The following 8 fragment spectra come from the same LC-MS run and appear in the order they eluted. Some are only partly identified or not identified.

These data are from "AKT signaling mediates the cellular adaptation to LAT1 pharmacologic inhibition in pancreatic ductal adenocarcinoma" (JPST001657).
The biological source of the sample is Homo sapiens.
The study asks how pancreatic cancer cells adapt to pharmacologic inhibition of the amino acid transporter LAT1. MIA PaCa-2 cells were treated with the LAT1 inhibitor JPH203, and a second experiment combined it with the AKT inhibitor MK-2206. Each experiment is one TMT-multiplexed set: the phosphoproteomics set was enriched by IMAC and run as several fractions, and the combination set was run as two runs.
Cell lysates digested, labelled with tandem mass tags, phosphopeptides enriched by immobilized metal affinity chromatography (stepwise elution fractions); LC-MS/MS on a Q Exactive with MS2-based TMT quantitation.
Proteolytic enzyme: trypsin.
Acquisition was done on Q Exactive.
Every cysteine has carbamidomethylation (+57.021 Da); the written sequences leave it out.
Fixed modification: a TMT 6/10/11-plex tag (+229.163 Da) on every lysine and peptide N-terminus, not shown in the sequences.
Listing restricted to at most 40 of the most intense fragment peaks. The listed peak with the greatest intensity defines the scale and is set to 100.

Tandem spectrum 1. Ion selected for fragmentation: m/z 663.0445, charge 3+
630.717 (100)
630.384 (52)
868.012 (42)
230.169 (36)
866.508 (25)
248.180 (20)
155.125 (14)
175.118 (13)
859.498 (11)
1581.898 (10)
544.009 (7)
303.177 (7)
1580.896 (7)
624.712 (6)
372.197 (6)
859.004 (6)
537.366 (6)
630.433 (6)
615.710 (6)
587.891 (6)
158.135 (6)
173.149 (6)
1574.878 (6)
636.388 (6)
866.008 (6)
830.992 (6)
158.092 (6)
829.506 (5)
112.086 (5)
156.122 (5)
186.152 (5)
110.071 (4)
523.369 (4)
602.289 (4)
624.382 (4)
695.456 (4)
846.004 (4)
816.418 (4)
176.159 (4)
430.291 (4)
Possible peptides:
  KKETITES(+79.97)AGR 90%
  KKETIT(+79.97)ESAGR 5%
Annotated peaks, taking the likeliest candidate:
175.118	y1 +R
303.177	y3 +AG
537.366	b3^2 +KKE
587.891	b4^2 +T
158.092	y1-NH3
372.197	y4-H3PO4
602.289	y6-H3PO4
816.418	y8-H3PO4
829.506	b9-H3PO4^2
630.384	precursor-H3PO4^3
112.086	imm(R-NH3)
230.169	whole tag
630.717	precursor-H3PO4^3 M+1

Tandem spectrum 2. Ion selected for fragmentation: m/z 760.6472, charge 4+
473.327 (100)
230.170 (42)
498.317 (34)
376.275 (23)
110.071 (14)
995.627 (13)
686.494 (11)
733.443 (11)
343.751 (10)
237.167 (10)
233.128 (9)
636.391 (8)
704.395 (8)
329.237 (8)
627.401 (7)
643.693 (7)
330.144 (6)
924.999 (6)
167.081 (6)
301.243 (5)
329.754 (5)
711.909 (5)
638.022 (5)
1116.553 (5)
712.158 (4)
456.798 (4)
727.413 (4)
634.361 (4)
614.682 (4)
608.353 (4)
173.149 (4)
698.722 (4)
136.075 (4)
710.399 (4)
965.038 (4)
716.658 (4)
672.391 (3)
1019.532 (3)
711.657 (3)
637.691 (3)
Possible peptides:
  VKPET(+79.97)PPRQSHSGSIS(+79.97)PYPK 70%
  VKPET(+79.97)PPRQS(+79.97)HSGSISPYPK 5%
  VKPET(+79.97)PPRQSHS(+79.97)GSISPYPK 5%
  VKPET(+79.97)PPRQSHSGS(+79.97)ISPYPK 5%
Annotated peaks, taking the likeliest candidate:
376.275	y1 +K
473.327	y2 +P
237.167	y2^2
636.391	y3 +Y
733.443	y4 +P
329.237	b1 +V
686.494	b2 +K
343.751	b2^2
456.798	b4^2 +PE
924.999	y15-H3PO4^2
995.627	b5-H3PO4
498.317	b5-H3PO4^2
965.038	b14-H3PO4^2
301.243	a1
110.071	imm(H)
136.075	imm(Y)
230.170	whole tag

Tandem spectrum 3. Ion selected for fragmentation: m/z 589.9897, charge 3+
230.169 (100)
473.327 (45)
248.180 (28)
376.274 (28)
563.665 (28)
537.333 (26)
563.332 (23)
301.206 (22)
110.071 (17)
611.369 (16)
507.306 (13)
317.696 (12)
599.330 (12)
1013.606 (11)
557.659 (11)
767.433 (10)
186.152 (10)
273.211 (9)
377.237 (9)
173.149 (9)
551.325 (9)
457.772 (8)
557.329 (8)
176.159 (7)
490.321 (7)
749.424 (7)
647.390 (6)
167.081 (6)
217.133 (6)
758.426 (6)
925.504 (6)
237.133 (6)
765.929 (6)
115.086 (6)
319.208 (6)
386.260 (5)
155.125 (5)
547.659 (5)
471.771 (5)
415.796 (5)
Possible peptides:
  APRPFGSVSS(+79.97)PK 70%
  APRPFGS(+79.97)VSSPK 10%
  APRPFGSVS(+79.97)SPK 10%
Annotated peaks, taking the likeliest candidate:
376.274	y1 +K
473.327	y2 +P
301.206	b1 +A
471.771	b7^2
537.333	b3-NH3
317.696	b4-NH3^2
925.504	b7-NH3
599.330	b10-H3PO4^2
273.211	a1
557.329	precursor-H3PO4^3
230.169	whole tag
557.659	precursor-H3PO4^3 M+1

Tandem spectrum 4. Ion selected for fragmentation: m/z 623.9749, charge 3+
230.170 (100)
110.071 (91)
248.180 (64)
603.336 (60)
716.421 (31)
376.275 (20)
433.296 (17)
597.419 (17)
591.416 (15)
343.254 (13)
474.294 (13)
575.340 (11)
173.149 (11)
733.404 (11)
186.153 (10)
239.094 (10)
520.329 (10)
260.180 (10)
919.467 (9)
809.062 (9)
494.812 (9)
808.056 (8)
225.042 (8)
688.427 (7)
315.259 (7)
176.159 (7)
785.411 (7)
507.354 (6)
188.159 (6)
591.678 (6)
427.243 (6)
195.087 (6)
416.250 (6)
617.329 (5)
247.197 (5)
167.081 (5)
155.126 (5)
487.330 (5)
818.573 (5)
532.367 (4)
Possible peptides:
  LMELHGEGSS(+79.97)SGK 50%
  LMELHGEGS(+79.97)SSGK 45%
Annotated peaks, taking the likeliest candidate:
376.275	y1 +K
433.296	y2 +G
520.329	y3 +S
343.254	b1 +L
474.294	b2 +M
603.336	b3 +E
716.421	b4 +L
427.243	b5^2 +H
733.404	y6-H3PO4
919.467	y8-H3PO4
315.259	a1
575.340	a3
688.427	a4
195.087	internal HG
110.071	imm(H)
230.170	whole tag

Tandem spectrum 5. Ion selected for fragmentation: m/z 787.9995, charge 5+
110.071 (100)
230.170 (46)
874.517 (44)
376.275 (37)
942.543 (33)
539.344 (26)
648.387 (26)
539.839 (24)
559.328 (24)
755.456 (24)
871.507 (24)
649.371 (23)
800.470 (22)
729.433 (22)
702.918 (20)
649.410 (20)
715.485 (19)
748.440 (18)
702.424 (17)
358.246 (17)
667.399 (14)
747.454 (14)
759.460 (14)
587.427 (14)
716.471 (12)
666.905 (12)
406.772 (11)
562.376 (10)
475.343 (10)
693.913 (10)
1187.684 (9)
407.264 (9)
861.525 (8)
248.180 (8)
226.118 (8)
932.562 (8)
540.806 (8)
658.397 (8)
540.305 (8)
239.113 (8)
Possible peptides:
  TIDLGAAAHYTGDKAS(+79.97)PDQNASTHTPQSSVK 35%
  TIDLGAAAHYTGDKASPDQNASTHT(+79.97)PQSSVK 20%
  TIDLGAAAHY(+79.97)TGDKASPDQNASTHTPQSSVK 10%
  TIDLGAAAHYT(+79.97)GDKASPDQNASTHTPQSSVK 10%
  something else 25%
Annotated peaks, taking the likeliest candidate:
376.275	y1 +K
475.343	y2 +V
562.376	y3 +S
649.410	y4 +S
874.517	y6 +PQ
559.328	b3 +TID
729.433	b5 +LG
800.470	b6 +A
871.507	b7 +A
942.543	b8 +A
540.305	b9^2 +H
759.460	y5-H2O
226.118	internal PQ
239.113	internal TH
110.071	imm(H)
230.170	whole tag
540.806	b9^2 M+1

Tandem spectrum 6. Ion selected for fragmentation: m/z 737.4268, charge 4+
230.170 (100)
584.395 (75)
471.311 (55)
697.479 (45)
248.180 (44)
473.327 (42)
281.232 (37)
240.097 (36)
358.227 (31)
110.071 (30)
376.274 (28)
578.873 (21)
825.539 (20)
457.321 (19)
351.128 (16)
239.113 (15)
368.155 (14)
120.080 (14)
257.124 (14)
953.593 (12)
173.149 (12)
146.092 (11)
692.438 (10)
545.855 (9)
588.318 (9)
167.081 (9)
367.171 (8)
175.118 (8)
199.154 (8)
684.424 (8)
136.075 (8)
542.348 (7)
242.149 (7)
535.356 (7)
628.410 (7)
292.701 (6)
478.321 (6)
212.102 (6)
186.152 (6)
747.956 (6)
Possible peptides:
  QLLLQQQQQQQVSGLKS(+79.97)PK 95%
Annotated peaks:
376.274	y1 +K
473.327	y2 +P
358.227	b1 +Q
471.311	b2 +L
584.395	b3 +L
697.479	b4 +L
825.539	b5 +Q
953.593	b6 +Q
542.348	y3-H3PO4
535.356	y6-H3PO4^2
578.873	y7-H3PO4^2
628.410	y8-H3PO4^2
692.438	y9-H3PO4^2
242.149	internal LQ
257.124	internal QQ
230.170	whole tag

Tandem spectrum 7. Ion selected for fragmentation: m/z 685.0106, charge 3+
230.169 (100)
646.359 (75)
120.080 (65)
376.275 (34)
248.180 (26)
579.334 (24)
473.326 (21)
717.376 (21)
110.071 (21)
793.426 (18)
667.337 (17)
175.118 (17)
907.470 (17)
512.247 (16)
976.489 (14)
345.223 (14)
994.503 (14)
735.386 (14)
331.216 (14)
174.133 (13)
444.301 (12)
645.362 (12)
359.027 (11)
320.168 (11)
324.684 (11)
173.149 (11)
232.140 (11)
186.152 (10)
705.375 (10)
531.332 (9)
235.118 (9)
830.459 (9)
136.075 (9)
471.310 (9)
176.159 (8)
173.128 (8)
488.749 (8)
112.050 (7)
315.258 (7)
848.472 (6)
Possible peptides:
  TLSDFNSLISS(+79.97)PHLGR 85%
  something else 15%
Annotated peaks:
175.118	y1 +R
232.140	y2 +G
345.223	y3 +L
579.334	y5 +PH
331.216	b1 +T
444.301	b2 +L
531.332	b3 +S
646.359	b4 +D
793.426	b5 +F
907.470	b6 +N
994.503	b7 +S
324.684	y6-H3PO4^2
735.386	y7-H3PO4
848.472	y8-H3PO4
976.489	b7-H2O
235.118	internal PH
110.071	imm(H)
120.080	imm(F)
230.169	whole tag

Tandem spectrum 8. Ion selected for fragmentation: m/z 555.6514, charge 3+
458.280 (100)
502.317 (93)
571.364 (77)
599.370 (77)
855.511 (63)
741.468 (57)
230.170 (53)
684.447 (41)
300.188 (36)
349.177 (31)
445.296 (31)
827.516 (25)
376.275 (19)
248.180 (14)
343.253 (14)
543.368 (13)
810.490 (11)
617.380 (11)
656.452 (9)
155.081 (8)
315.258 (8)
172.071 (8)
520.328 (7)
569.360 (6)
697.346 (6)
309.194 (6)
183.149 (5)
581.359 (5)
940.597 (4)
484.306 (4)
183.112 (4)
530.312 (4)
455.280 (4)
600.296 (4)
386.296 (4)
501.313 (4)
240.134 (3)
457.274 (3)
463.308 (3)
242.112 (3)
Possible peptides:
  LDLLGNLPGS(+79.97)K 99%
Annotated peaks:
376.275	y1 +K
600.296	y3 +GS(+79.97)
697.346	y4 +P
349.177	y4^2
343.253	b1 +L
458.280	b2 +D
571.364	b3 +L
684.447	b4 +L
741.468	b5 +G
855.511	b6 +N
445.296	y2-H3PO4
502.317	y3-H3PO4
599.370	y4-H3PO4
300.188	y4-H3PO4^2
315.258	a1
543.368	a3
656.452	a4
827.516	a6
155.081	internal PG
172.071	internal GN
230.170	whole tag